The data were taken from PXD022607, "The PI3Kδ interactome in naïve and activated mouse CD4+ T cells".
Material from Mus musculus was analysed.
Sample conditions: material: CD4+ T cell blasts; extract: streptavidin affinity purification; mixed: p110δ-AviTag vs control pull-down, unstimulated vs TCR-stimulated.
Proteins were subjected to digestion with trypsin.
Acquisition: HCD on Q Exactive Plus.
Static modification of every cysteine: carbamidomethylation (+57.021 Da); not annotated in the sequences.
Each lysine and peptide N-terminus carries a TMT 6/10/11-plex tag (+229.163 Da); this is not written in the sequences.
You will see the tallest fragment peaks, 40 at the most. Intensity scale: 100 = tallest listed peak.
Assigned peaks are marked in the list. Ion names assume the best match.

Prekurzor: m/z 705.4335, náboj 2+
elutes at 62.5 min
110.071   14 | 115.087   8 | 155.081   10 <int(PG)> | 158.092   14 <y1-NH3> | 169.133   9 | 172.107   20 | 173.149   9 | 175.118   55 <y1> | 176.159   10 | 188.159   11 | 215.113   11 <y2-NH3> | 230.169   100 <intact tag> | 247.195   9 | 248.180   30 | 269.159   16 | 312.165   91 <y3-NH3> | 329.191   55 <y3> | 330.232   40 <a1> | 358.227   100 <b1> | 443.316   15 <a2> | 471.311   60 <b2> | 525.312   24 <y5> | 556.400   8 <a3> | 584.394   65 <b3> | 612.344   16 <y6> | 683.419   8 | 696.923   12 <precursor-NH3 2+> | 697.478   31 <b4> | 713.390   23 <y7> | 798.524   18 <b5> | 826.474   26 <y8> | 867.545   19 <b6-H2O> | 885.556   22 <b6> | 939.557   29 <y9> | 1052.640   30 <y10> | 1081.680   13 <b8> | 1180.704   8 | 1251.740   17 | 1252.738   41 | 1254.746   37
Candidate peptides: {"QLLLTSPVPGR": "near certain"}
Modifications: only the fixed ones | Precursor error: -5.7 ppm | Intensity explained: 78% | Cleavages seen: 8 of 10 | Protein match: S1 RNA-binding domain-containing protein 1 (Srbd1, Q497V5) | Residues: 522-532 | Order not shown by the fragments: P7-V8, P9-G10